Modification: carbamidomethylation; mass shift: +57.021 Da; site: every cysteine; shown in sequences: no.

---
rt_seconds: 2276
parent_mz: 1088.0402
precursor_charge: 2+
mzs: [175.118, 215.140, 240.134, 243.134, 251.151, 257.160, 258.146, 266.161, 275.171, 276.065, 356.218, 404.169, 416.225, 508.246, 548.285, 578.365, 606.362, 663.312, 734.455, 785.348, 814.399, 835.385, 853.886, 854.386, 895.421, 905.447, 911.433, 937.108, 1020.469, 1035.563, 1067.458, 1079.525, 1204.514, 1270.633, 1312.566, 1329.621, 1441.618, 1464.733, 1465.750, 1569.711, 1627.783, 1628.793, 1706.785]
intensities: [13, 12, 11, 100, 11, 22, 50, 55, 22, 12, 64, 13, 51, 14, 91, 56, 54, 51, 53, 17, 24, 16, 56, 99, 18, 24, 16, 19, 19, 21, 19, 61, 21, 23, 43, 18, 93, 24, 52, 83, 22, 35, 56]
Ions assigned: y2 +QK = 275.171, y4 +CL = 548.285, y5 +D = 663.312, y7 +EI = 905.447, y8 +D = 1020.469, y10 +YE = 1312.566, y11 +E = 1441.618, y12 +K = 1569.711, y13 +H = 1706.785, y13^2 = 853.886, b2 +LE = 243.134, b3 +L = 356.218, b5 +LH = 606.362, b6 +K = 734.455, b10 = 1270.633, b13 +EID = 1627.783, b13^2 = 814.399, y2-18 = 257.160, y2-17 = 258.146, a2 = 215.140, a5 = 578.365, parent-17^2 = 1079.525, internal LH = 251.151, internal HK = 266.161, internal DC = 276.065, y13^2 iso1 = 854.386, b13 iso1 = 1628.793
First choice: LELLHKEYEDEIDCLQK
Estimated probability: 99%
Theoretical neutral mass: 2174.0565 Da
Bonds covered: 11 of 16
Observed mass: 2174.066 Da
Order not shown by the fragments: L1-E2, Y8-E9, E11-I12, C14-L15, Q16-K17

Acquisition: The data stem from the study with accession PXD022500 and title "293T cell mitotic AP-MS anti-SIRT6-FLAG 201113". The sample originates from Homo sapiens. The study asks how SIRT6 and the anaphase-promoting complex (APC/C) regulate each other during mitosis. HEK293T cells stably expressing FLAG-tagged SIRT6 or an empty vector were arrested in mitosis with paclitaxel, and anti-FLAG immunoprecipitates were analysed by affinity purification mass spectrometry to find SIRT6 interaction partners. Recorded for this sample: strain: HEK293T; material: cells; treatment: paclitaxel (mitotic arrest); time: mitosis; medium: DMEM with 10% fetal bovine serum; extract: anti-FLAG immunoprecipitation, in-gel digest. The digesting enzyme was trypsin. Acquired on Q Exactive HF with HCD.